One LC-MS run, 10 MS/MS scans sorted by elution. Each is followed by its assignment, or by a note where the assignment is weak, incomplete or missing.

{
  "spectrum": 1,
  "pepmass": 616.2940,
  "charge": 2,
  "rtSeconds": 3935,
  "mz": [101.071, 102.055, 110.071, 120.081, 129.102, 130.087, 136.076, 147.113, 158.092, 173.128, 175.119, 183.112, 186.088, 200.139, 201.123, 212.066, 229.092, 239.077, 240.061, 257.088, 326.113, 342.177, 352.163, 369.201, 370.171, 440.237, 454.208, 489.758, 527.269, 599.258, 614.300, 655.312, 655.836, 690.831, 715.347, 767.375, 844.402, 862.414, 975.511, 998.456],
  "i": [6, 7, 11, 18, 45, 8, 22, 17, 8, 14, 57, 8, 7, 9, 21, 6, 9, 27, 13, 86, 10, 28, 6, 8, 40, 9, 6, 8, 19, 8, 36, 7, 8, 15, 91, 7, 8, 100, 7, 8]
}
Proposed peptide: (fo)-NNLFTSSAGHR 85%
Mods: formylation on the N-terminus | Precursor mass error: -0.6 ppm | Explained intensity: 69% | Protein: Collagen alpha-3(VI) chain (Col6a3, E9PWQ3)
Fragment annotation: 175.12 [y(1)]; 369.20 [y(3)]; 440.24 [y(4)]; 527.27 [y(5)]; 614.30 [y(6)]; 715.35 [y(7)]; 862.41 [y(8)]; 257.09 [b(2)]; 370.17 [b(3)]; 158.09 [y(1)-NH3]; 844.40 [y(8)-H2O]; 239.08 [b(2)-H2O]; 240.06 [b(2)-NH3]; 352.16 [b(3)-H2O]; 229.09 [a(2)]; 342.18 [a(3)]; 110.07 [imm H]; 120.08 [imm F]

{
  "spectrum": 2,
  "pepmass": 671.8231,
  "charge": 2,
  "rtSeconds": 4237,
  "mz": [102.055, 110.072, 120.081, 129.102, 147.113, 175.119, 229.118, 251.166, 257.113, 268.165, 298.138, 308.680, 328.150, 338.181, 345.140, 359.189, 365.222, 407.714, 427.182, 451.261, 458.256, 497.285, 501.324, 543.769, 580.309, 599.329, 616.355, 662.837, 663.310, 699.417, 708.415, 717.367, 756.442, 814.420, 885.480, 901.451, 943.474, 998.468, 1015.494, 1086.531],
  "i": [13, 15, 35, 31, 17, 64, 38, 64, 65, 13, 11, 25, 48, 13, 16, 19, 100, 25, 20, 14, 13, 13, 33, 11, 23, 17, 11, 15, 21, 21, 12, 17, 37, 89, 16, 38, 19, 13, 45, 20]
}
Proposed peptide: (fo)-DIANSPHELYR 85%
Mods: formylation on the N-terminus | Precursor mass error: +0.2 ppm | Explained intensity: 52% | Protein: Collagen alpha-2(VI) chain (Col6a2, Q02788)
Fragment annotation: 175.12 [y(1)]; 338.18 [y(2)]; 451.26 [y(3)]; 580.31 [y(4)]; 717.37 [y(5)]; 359.19 [y(5)++]; 814.42 [y(6)]; 407.71 [y(6)++]; 901.45 [y(7)]; 1015.49 [y(8)]; 1086.53 [y(9)]; 543.77 [y(9)++]; 257.11 [b(2)]; 328.15 [b(3)]; 998.47 [y(8)-NH3]; 229.12 [a(2)]; 663.31 [precursor-NH3++]; 102.06 [imm E]; 110.07 [imm H]

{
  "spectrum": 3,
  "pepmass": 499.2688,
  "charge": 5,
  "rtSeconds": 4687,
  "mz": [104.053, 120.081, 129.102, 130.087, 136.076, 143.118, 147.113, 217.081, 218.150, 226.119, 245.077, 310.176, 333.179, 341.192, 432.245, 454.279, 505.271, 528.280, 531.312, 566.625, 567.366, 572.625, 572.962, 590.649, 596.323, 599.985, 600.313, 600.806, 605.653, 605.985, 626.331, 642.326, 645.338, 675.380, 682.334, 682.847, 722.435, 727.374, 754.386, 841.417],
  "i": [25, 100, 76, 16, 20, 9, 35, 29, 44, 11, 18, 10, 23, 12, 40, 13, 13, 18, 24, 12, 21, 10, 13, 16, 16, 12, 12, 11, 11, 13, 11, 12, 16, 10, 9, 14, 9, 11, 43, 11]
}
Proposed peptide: ERIEAQNKPFDAK(me)SSVFVVDAK 15%; else ERIEAQNK(me)PFDAKSSVFVVDAK 10%; else ERIEAQNKPFD(me)AKSSVFVVDAK 10%
Fragment annotation for the leading candidate: 147.11 [y(1)]; 218.15 [y(2)]; 333.18 [y(3)]; 432.25 [y(4)]; 531.31 [y(5)]; 528.28 [b(4)]; 727.37 [b(6)]; 841.42 [b(7)]; 572.63 [b(15)+++]; 605.65 [b(16)+++]; 129.10 [y(1)-H2O]; 130.09 [y(1)-NH3]; 120.08 [imm F]; 572.96 [b(15)+++ 13C]; 605.99 [b(16)+++ 13C]

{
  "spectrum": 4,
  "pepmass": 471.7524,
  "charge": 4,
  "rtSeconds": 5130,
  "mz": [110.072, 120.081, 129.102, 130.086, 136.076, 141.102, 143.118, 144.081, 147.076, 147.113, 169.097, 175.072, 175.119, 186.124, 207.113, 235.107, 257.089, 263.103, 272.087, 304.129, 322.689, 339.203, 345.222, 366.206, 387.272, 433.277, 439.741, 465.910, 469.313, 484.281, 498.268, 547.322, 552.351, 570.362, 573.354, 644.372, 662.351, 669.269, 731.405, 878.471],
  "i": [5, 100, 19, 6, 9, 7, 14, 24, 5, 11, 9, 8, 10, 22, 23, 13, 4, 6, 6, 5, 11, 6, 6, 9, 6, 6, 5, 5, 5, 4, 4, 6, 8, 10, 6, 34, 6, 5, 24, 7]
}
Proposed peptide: GLK(cam)LTFDSSFSPNTGKK 35%; else (cam)-GLKLTFDSSFSPNTGKK 35%
Fragment annotation for the leading candidate: 147.11 [y(1)]; 433.28 [y(4)]; 547.32 [y(5)]; 644.37 [y(6)]; 322.69 [y(6)++]; 731.41 [y(7)]; 366.21 [y(7)++]; 878.47 [y(8)]; 439.74 [y(8)++]; 469.31 [b(4)]; 570.36 [b(5)]; 129.10 [y(1)-H2O]; 130.09 [y(1)-NH3]; 339.20 [b(3)-NH3]; 552.35 [b(5)-H2O]; 143.12 [a(2)]; 147.08 [internal SS-CO]; 175.07 [internal SS]; 186.12 [internal GK]; 207.11 [internal SF-CO]; 235.11 [internal SF]; 263.10 [internal FD]; 498.27 [internal PNTGK]; 120.08 [imm F]

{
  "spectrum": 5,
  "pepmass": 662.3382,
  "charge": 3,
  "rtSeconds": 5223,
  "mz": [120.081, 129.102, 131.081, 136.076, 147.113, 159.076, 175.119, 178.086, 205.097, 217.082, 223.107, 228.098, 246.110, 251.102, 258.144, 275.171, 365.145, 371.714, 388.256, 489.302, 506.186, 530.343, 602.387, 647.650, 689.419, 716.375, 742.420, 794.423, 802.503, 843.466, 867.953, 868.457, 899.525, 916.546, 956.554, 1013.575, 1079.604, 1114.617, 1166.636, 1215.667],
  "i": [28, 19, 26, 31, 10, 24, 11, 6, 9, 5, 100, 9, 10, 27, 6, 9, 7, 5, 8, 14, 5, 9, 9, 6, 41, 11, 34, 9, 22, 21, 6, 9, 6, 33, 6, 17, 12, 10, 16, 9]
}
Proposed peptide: SYFGVSETTGLTPDQVKR 99%
Mods: none | Precursor mass error: +1.3 ppm | Explained intensity: 62% | Protein: Sarcoplasmic/endoplasmic reticulum calcium ATPase 1 (Atp2a1, Q8R429)
Fragment annotation: 175.12 [y(1)]; 530.34 [y(4)]; 742.42 [y(6)]; 371.71 [y(6)++]; 843.47 [y(7)]; 956.55 [y(8)]; 1013.58 [y(9)]; 1114.62 [y(10)]; 1215.67 [y(11)]; 716.38 [y(13)++]; 794.42 [y(15)++]; 867.95 [y(16)++]; 251.10 [b(2)]; 223.11 [a(2)]; 131.08 [internal TG-CO]; 159.08 [internal TG]; 205.10 [internal FG]; 217.08 [internal SE]; 120.08 [imm F]; 136.08 [imm Y]; 868.46 [y(16)++ 13C]

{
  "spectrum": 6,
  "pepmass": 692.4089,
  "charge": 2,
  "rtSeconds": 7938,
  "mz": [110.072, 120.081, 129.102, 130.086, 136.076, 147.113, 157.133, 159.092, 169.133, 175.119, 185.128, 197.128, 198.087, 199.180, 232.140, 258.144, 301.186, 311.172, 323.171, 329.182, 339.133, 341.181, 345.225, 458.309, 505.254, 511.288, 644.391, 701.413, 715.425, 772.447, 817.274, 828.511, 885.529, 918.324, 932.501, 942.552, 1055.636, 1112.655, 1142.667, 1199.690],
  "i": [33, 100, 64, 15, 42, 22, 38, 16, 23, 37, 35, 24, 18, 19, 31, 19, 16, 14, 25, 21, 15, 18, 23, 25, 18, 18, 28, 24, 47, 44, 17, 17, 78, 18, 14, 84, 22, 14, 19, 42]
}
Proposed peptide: no peptide assigned

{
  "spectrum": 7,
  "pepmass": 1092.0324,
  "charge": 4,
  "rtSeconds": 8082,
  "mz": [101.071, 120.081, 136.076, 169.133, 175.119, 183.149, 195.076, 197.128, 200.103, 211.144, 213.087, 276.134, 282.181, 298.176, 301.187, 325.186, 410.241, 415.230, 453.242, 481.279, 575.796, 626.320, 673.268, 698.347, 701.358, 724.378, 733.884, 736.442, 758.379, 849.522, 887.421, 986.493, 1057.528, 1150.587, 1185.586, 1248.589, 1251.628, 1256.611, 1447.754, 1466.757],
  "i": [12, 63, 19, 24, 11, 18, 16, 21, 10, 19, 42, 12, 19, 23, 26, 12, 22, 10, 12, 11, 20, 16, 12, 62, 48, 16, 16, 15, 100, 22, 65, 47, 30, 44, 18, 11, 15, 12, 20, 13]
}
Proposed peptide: KQTRPISFFQC(cam)VYLN(deam)GYNGYGFQFPVTPVQQPGENPGK picked at isotope +1 30%; else KQTRPISFFQC(cam)VYLNGYN(deam)GYGFQFPVTPVQQPGENPGK picked at isotope +1 25%
Fragment annotation for the leading candidate: 301.19 [y(3)]; 415.23 [y(4)]; 698.35 [y(7)]; 1150.59 [y(11)]; 575.80 [y(11)++]; 1251.63 [y(12)]; 626.32 [y(12)++]; 1447.75 [y(14)]; 724.38 [y(14)++]; 120.08 [b(2)-H2O++]; 298.18 [internal PIS]; 325.19 [internal PVQ]; 453.24 [internal PVQQ]; 101.07 [imm Q]; 136.08 [imm Y]

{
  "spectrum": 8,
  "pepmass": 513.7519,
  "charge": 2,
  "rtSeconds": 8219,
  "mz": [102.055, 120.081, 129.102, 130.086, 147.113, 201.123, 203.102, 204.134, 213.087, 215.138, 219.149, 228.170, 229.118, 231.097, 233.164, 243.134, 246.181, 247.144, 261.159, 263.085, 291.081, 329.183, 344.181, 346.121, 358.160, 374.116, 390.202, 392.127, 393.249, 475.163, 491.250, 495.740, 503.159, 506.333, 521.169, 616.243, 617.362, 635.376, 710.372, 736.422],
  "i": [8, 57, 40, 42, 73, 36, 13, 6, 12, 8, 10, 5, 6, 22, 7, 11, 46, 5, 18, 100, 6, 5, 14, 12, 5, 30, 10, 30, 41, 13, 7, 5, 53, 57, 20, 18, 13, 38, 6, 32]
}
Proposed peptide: C(pyrocam)FTELFVK 75%
Fragment annotation: 147.11 [y(1)]; 246.18 [y(2)]; 393.25 [y(3)]; 506.33 [y(4)]; 635.38 [y(5)]; 736.42 [y(6)]; 291.08 [b(2)]; 392.13 [b(3)]; 521.17 [b(4)]; 129.10 [y(1)-H2O]; 130.09 [y(1)-NH3]; 228.17 [y(2)-H2O]; 617.36 [y(5)-H2O]; 374.12 [b(3)-H2O]; 503.16 [b(4)-H2O]; 616.24 [b(5)-H2O]; 263.09 [a(2)]; 203.10 [internal TE-CO]; 213.09 [internal TE-H2O]; 215.14 [internal EL-CO]; 219.15 [internal FV-CO]; 231.10 [internal TE]; 233.16 [internal LF-CO]; 243.13 [internal EL]; 247.14 [internal FV]; 261.16 [internal LF]; 344.18 [internal TEL]; 390.20 [internal ELF]; 491.25 [internal FTEL]; 102.06 [imm E]; 120.08 [imm F]

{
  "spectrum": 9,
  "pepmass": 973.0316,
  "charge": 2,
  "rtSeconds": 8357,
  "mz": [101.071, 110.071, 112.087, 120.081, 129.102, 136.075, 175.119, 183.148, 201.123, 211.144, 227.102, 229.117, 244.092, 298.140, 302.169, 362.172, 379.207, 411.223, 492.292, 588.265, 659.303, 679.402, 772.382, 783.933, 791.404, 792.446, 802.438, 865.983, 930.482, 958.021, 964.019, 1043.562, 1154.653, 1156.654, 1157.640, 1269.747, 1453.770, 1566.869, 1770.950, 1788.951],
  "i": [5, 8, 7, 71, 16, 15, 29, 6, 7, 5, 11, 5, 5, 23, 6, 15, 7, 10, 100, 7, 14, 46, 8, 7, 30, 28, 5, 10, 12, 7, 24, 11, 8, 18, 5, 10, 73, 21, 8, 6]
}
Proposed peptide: (fo)-SVFPEAIIIRPSDIFGR 45%; else S(fo)VFPEAIIIRPSDIFGR 40%
Protein: NADH dehydrogenase [ubiquinone] 1 alpha subcomplex subunit 9, mitochondrial (Ndufa9, Q9DC69)
Fragment annotation for the leading candidate: 175.12 [y(1)]; 379.21 [y(3)]; 492.29 [y(4)]; 791.40 [y(7)]; 679.40 [y(12)++]; 792.45 [y(14)++]; 865.98 [y(15)++]; 362.17 [b(3)]; 588.27 [b(5)]; 659.30 [b(6)]; 772.38 [b(7)]; 1154.65 [b(10)]; 1453.77 [b(13)]; 1566.87 [b(14)]; 783.93 [b(14)++]; 1770.95 [b(16)]; 930.48 [y(8)-NH3]; 1043.56 [y(9)-NH3]; 1156.65 [y(10)-NH3]; 1269.75 [y(11)-NH3]; 964.02 [precursor-H2O++]; 201.12 [internal DI-CO]; 227.10 [internal PE]; 229.12 [internal DI]; 298.14 [internal PEA]; 411.22 [internal PEAI]; 112.09 [imm R-NH3]; 120.08 [imm F]

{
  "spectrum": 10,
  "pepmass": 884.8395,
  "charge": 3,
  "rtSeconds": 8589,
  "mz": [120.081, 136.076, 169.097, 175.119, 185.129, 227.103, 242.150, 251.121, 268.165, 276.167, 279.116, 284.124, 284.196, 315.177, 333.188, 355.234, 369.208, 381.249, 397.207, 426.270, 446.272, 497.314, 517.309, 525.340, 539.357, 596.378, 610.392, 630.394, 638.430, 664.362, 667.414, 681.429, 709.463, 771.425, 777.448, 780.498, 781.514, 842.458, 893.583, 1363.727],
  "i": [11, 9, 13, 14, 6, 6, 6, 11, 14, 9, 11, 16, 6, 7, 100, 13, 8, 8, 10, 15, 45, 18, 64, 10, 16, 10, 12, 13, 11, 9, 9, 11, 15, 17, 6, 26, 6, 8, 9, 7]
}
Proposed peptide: IAVALAVAAIPEGLPAVITTC(triox)LALGTR 80%
Fragment annotation: 175.12 [y(1)]; 276.17 [y(2)]; 333.19 [y(3)]; 446.27 [y(4)]; 517.31 [y(5)]; 630.39 [y(6)]; 1363.73 [y(13)]; 185.13 [b(2)]; 284.20 [b(3)]; 355.23 [b(4)]; 539.36 [b(6)]; 638.43 [b(7)]; 709.46 [b(8)]; 780.50 [b(9)]; 893.58 [b(10)]; 315.18 [y(3)-H2O]; 169.10 [internal PA]; 227.10 [internal PE]; 242.15 [internal AVA]; 268.17 [internal GLP]; 284.12 [internal PEG]; 381.25 [internal LPAV]; 397.21 [internal IPEG]

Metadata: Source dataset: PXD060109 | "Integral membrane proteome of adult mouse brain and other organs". Source species: Mus musculus. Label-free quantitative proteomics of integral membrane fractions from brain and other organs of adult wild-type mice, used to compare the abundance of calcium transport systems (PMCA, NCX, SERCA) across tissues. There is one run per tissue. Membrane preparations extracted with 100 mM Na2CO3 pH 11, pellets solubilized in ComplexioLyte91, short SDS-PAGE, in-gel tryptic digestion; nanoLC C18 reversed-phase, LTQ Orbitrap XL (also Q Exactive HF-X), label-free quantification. Sample conditions: genotype: wild type; material: skeletal muscle; extract: integral membrane fraction (carbonate-extracted); time: adult. Proteins were proteolysed with trypsin.